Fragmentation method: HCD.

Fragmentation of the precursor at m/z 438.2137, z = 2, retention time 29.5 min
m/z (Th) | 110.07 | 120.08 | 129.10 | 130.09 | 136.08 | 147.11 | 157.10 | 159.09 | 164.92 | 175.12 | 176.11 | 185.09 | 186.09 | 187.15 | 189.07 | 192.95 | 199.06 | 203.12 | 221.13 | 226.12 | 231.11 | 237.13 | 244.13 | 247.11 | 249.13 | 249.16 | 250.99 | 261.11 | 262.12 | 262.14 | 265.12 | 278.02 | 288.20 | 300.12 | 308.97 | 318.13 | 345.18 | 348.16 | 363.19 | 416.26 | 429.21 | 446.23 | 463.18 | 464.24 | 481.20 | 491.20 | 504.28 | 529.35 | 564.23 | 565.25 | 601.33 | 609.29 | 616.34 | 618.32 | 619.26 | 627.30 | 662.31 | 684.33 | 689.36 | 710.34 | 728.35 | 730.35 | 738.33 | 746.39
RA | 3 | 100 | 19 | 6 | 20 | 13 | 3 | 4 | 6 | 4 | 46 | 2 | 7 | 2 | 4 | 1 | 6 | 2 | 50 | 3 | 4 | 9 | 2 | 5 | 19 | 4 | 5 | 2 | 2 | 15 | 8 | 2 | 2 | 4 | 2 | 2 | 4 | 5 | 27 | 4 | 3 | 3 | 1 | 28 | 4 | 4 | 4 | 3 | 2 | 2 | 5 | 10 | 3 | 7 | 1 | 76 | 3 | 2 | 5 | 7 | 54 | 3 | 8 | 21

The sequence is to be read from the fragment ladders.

For the precursor at m/z 438.2137 in charge state 2+, the neutral mass is 874.413 Da.

y ladder as read from the C-terminus, with water plus a proton (19.018) as the base:
y1 147.11: +128.09 = K
y2 262.14: +115.03 = D
y3 363.19: +101.05 = T
y4 464.24: +101.05 = T
y5 627.30: +163.06 = Y
y6 728.35: +101.05 = T
MH+ exceeds the last y ion by 147.07, corresponding to F

Peptide: FTYTTDK | calculated mass: 874.407 Da.

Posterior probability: 99%
Annotation:
120.08 → imm(F)
627.30 → y5
728.35 → y6
221.13 → a2
464.24 → y4
363.19 → y3
136.08 → imm(Y)
249.13 → b2
129.10 → y1-H2O
262.14 → y2
147.11 → y1
609.29 → y5-H2O
237.13 → internal-TY-CO
265.12 → internal-TY
710.34 → y6-H2O
130.09 → y1-NH3
247.11 → internal-TY-H2O
345.18 → y3-H2O
300.12 → internal-TTD-H2O
481.20 → internal-YTTD
231.11 → b2-H2O
446.23 → y4-H2O
429.21 → p-H2O²⁺
318.13 → internal-TTD
244.13 → y2-H2O